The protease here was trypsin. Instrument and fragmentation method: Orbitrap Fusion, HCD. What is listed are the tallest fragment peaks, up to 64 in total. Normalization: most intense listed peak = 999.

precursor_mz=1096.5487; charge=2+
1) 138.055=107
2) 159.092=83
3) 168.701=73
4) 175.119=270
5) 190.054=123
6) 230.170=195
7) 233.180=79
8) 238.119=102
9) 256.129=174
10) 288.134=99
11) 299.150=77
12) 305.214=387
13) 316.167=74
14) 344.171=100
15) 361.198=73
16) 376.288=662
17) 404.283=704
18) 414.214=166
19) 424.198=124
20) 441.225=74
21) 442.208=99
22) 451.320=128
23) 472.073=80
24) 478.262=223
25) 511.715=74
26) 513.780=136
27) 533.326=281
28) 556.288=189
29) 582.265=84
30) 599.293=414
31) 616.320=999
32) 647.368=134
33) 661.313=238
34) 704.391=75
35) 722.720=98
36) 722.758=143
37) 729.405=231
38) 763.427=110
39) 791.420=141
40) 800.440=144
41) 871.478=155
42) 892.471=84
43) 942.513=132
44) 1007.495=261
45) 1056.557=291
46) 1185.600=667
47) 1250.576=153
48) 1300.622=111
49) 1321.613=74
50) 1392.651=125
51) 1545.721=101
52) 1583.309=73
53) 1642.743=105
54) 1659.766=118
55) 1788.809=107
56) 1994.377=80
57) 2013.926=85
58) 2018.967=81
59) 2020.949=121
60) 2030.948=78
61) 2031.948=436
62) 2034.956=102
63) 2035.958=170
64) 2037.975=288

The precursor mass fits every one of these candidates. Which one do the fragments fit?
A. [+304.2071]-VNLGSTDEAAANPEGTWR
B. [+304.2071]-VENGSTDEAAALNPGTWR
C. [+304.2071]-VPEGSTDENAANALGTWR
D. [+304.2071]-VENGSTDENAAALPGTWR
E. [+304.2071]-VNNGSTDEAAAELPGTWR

Answer: D
b and y ions matched: 4 for A, 16 for B, 4 for C, 23 for D and 6 for E.

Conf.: 0.99
Explained peaks:
175.119 → y1+
361.198 → y2+
616.320 → y5+
729.405 → y6+
800.440 → y7+
871.478 → y8+
942.513 → y9+
1056.557 → y10+
1185.600 → y11+
1300.622 → y12+
1545.721 → y15+
1659.766 → y16+
1788.809 → y17+
404.283 → b1+
533.326 → b2+
647.368 → b3+
704.391 → b4+
791.420 → b5+
892.471 → b6+
1007.495 → b7+
1250.576 → b9+
1321.613 → b10+
1392.651 → b11+
344.171 → y2-NH3+
599.293 → y5-NH3+
1642.743 → y16-NH3+
376.288 → a1+
763.427 → a5+
238.119 → internal PGT-H2O
256.129 → internal PGT
288.134 → internal TW
442.208 → internal PGTW
159.092 → W immonium
305.214 → intact tag